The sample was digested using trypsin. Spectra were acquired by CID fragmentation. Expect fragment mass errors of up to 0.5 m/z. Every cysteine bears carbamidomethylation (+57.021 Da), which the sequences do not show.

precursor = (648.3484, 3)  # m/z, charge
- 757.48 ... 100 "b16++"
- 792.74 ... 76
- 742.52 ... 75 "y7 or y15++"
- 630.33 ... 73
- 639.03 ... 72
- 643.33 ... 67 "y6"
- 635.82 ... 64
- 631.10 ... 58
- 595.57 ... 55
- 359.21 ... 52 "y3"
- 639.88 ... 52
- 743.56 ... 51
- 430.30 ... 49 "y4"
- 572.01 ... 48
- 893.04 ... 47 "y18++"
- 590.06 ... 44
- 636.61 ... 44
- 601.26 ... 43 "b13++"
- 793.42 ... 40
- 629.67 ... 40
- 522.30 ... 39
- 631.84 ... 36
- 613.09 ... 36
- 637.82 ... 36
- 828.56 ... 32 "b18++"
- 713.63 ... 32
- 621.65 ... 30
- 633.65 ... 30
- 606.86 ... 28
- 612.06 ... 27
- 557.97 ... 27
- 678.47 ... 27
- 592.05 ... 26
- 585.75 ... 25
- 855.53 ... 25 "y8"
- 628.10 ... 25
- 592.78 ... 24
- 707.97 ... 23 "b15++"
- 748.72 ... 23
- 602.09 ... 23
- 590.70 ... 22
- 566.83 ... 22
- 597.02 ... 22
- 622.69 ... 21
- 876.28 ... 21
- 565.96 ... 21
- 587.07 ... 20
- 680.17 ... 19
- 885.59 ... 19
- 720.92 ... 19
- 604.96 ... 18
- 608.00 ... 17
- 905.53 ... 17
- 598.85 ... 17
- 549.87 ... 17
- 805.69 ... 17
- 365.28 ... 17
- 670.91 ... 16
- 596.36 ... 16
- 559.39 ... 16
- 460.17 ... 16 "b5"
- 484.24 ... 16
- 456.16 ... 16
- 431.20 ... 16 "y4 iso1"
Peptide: GTPGFSGADLANLVNVAALR - strong, 90%
PTMs: none
Theoretical neutral mass: 1942.0272 Da
Error: -2.0 ppm
Bond coverage: 9 of 19
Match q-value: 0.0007
Measured neutral mass: 1942.023 Da